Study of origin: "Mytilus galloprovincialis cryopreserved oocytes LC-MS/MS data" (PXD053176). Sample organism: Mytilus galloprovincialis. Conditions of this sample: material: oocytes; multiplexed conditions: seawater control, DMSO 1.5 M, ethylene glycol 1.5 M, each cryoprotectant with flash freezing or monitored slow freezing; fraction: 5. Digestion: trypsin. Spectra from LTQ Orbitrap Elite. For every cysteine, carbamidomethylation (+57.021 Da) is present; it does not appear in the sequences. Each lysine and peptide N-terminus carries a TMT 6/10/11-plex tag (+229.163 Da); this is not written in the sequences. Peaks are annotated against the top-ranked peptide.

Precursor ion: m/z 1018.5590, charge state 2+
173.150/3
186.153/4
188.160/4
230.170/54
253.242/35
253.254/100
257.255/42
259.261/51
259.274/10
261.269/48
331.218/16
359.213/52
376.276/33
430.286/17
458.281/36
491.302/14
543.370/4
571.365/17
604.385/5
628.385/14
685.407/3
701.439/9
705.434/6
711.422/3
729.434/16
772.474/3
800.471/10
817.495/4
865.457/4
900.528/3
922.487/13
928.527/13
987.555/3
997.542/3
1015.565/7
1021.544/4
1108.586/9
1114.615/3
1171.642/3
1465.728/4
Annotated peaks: 376.276 y1, 491.302 y2, 604.385 y3, 705.434 y4, 865.457 y5, 922.487 y6, 1108.586 y8, 359.213 b1, 458.281 b2, 571.365 b3, 628.385 b4, 729.434 b5, 800.471 b6, 928.527 b7, 1015.565 b8, 1171.642 b10, 711.422 b5-H2O, 997.542 b8-H2O, 331.218 a1, 430.286 a2, 543.370 a3, 701.439 a5, 772.474 a6, 900.528 a7, 230.170 tag ion
Ranked matches:
#1 EVLGTAQSVGCTIDK, confident, 99%
Molecular formula: C81[13C]8H152N20[15N]2O29S; Precursor error: +0.4 ppm; Share of listed intensity explained: 54%; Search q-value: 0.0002; Protein: Large ribosomal subunit protein uL11 (MGAL_10B088256, A0A8B6CEW5); Residues: 131-145